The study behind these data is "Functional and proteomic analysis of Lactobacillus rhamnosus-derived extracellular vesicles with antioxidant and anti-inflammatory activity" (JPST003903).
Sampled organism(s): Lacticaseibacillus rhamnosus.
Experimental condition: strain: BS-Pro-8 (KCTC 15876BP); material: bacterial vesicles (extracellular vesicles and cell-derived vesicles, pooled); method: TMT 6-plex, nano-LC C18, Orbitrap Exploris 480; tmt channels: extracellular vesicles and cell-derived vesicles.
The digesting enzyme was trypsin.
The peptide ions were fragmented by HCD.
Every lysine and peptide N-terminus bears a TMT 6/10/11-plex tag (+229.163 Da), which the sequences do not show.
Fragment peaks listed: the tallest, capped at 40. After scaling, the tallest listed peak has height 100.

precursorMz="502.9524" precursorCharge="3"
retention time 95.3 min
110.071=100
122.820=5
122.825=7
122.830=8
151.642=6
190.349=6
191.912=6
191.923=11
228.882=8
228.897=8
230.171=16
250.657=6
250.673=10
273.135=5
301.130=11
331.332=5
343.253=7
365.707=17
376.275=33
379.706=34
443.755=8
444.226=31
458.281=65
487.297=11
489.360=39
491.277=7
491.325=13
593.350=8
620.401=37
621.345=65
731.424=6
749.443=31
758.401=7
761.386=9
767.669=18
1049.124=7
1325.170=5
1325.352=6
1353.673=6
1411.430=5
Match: LDYHEMLK
Match confidence: 99%
Modified residues: only the fixed ones
Calculated mass: 1505.8318 Da
Matched intensity: 72%
Backbone bonds with an ion: 7 of 7
Observed mass: 1505.835 Da
Residues whose order the peaks leave open: none
Identified fragments:
110.07: imm. H
230.17: cleaved tag
273.14: internal-YH-CO
301.13: internal-YH
343.25: b1
376.28: y1
379.71: b4++
443.76: y5++
444.23: b5++
458.28: b2
489.36: y2
593.35: a3
620.40: y3
621.35: b3
749.44: y4
758.40: b4